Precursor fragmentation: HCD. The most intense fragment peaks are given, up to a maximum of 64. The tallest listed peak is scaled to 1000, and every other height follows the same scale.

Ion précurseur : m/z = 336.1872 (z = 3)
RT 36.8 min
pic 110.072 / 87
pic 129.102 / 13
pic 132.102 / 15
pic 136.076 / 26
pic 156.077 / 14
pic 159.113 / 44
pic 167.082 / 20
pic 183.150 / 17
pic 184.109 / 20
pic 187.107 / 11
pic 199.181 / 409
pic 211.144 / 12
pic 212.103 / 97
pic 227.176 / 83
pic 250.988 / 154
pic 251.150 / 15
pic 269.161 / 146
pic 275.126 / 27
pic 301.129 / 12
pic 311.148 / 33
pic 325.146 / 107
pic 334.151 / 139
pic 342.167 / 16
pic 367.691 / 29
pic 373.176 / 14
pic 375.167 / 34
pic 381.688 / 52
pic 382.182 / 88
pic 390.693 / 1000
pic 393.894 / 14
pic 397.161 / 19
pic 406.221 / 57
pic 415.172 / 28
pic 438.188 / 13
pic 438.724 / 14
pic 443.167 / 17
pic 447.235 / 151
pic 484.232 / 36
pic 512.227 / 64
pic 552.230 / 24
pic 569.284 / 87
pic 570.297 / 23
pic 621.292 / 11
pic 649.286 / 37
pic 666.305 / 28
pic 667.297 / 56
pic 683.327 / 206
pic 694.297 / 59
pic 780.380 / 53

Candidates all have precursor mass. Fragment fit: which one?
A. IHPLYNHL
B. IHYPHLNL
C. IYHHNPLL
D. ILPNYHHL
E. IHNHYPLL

Final answer: D, ILPNYHHL. b and y ion matches: 4 for A, 3 for B, 3 for C, 10 for D and 4 for E.

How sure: confident
Fragment matches: 132.102 is y1, 269.161 is y2, 406.221 is y3, 569.284 is y4, 683.327 is y5, 342.167 is y5++, 780.380 is y6, 390.693 is y6++, 447.235 is y7++, 227.176 is b2, 251.150 is y2-H2O, 666.305 is y5-NH3, 382.182 is y6-NH3++, 438.724 is y7-NH3++, 199.181 is a2, 183.150 is int LP-CO, 184.109 is int PN-CO, 211.144 is int LP, 212.103 is int PN, 275.126 is int HH, 301.129 is int YH, 375.167 is int PNY, 415.172 is int NYH, 438.188 is int YHH, 512.227 is int PNYH, 552.230 is int NYHH, 649.286 is int PNYHH, 110.072 is H immonium, 136.076 is Y immonium